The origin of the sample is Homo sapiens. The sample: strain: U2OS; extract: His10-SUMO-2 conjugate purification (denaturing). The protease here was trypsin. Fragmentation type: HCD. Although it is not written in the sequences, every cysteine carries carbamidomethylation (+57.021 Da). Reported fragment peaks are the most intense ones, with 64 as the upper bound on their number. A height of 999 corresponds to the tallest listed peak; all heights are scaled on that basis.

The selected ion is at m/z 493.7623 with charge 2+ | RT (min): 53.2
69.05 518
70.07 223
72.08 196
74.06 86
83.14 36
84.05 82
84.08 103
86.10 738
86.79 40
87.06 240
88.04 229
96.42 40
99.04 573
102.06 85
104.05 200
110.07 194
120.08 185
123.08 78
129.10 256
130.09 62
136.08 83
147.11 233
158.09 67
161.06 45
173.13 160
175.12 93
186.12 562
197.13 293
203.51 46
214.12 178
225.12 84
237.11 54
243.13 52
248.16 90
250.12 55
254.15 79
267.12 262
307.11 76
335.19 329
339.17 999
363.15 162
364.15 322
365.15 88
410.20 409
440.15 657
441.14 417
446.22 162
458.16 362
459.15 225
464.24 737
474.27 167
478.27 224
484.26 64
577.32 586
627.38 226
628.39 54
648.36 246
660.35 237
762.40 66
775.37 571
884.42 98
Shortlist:
1. [Gln->pyro-Glu]-QLNAIESTK (0.99)
Mods: cyclisation to pyroglutamate on the N-terminus
Chemical formula: C42H71N11O16
Monoisotopic mass: 985.5080 Da
Mass error: +2.0 ppm
Share of listed intensity explained: 42%
Measured neutral mass: 985.510 Da
Order taken from the database: Q1-L2
Marked peaks:
69.05 518 unassigned
70.07 223 unassigned
72.08 196 unassigned
74.06 86 imm T
83.14 36 unassigned
84.05 82 a1
84.08 103 imm K-NH3
86.10 738 imm L/I
86.79 40 unassigned
87.06 240 imm N
88.04 229 unassigned
96.42 40 unassigned
99.04 573 unassigned
102.06 85 imm E
104.05 200 unassigned
110.07 194 unassigned
120.08 185 unassigned
123.08 78 unassigned
129.10 256 y1-H2O
130.09 62 y1-NH3
136.08 83 unassigned
147.11 233 y1
158.09 67 unassigned
161.06 45 unassigned
173.13 160 unassigned
175.12 93 unassigned
186.12 562 unassigned
197.13 293 a2
203.51 46 unassigned
214.12 178 unassigned
225.12 84 b2
237.11 54 unassigned
243.13 52 unassigned
248.16 90 y2
250.12 55 unassigned
254.15 79 unassigned
267.12 262 unassigned
307.11 76 unassigned
335.19 329 y3
339.17 999 b3
363.15 162 unassigned
364.15 322 unassigned
365.15 88 unassigned
410.20 409 b4
440.15 657 unassigned
441.14 417 unassigned
446.22 162 y4-H2O
458.16 362 unassigned
459.15 225 unassigned
464.24 737 y4
474.27 167 unassigned
478.27 224 unassigned
484.26 64 unassigned
577.32 586 y5
627.38 226 unassigned
628.39 54 unassigned
648.36 246 y6
660.35 237 unassigned
762.40 66 y7
775.37 571 unassigned
884.42 98 unassigned